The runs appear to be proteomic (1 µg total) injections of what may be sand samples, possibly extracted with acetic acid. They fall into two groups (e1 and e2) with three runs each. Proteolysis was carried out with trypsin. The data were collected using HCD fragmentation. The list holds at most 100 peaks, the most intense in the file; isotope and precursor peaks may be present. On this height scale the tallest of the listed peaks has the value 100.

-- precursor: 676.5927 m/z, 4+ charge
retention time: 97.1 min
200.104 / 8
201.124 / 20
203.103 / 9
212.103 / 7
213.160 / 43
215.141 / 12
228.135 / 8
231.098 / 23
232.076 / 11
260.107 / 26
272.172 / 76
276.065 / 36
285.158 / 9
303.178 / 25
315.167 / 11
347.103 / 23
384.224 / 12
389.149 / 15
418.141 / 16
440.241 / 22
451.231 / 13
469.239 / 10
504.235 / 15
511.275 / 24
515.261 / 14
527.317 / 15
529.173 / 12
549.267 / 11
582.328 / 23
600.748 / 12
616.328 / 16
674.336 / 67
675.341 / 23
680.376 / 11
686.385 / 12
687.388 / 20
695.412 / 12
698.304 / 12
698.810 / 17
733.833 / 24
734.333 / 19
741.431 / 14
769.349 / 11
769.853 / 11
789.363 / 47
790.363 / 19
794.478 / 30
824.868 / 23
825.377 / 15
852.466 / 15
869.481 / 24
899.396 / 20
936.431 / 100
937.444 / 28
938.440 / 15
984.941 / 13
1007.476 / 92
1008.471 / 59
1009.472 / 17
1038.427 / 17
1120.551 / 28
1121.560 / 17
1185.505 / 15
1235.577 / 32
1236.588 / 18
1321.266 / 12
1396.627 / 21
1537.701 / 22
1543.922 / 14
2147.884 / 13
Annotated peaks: {"936.431": "y7", "1007.476": "y8", "674.336": "y5", "1008.471": "y8 13C", "789.363": "y6", "213.160": "b2", "276.065": "int(C[+57.0215]D)", "1235.577": "y10", "794.478": "b9", "1120.551": "y9", "260.107": "int(MQ)", "303.178": "y2", "733.833": "y12++", "511.275": "y4", "675.341": "y5 13C", "824.868": "y14-NH3++", "347.103": "int(AC[+57.0215]D)", "1537.701": "y13", "440.241": "y3", "201.124": "int(LS)", "790.363": "y6 13C", "734.333": "y12++ 13C", "1236.588": "y10 13C", "698.810": "y11++ 13C", "1009.472": "y8 13C2", "1121.560": "y9 13C", "418.141": "int(AAC[+57.0215]D)", "389.149": "int(C[+57.0215]DI)", "504.235": "y8++", "825.377": "y14-NH3++ 13C", "527.317": "b6", "698.304": "y11++", "769.349": "y13++", "769.853": "y13++ 13C", "232.076": "int(AC[+57.0215])", "315.167": "int(LSGG)", "200.104": "int(QA)", "212.103": "int(GGP)"}
Best match: LVLSGGPLGLMQAAC[+57.0215]DIAFDYAHQR
Assignment confidence: firm
Calculated mass: 2702.3309 Da; Neutral mass: 2702.342 Da; Order not shown by the fragments: L1-V2, L3-G6, P7-G9, L10-Q12, Q24-R25